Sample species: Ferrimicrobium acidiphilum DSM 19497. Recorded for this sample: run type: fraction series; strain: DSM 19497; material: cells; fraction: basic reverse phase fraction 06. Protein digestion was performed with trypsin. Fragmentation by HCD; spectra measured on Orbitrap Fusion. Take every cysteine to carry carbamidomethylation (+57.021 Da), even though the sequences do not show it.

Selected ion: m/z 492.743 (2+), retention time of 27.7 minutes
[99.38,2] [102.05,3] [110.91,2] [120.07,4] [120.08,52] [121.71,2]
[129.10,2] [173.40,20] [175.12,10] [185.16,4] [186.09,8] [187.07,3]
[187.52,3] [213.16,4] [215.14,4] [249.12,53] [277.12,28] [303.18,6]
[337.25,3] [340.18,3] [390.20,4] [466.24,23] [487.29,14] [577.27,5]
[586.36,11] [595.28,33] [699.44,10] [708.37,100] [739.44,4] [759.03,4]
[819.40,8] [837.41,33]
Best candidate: FELEYQR
Reliability: high
Elemental formula: C45H65N11O14
Monoisotopic mass: 983.4712 Da
Intensity explained: 77%
Backbone bonds with an ion: 6 of 6
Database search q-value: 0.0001
Protein match: Peptide chain release factor 1 (prfA, A0A0D8FWB2)
Position in protein: 9-15
Assigned peaks: 102.05 -> immonium E, 120.08 -> immonium F, 175.12 -> y1, 249.12 -> a2, 277.12 -> b2, 303.18 -> y2, 390.20 -> b3, 466.24 -> y3, 577.27 -> y4-H2O, 595.28 -> y4, 708.37 -> y5, 819.40 -> y6-H2O, 837.41 -> y6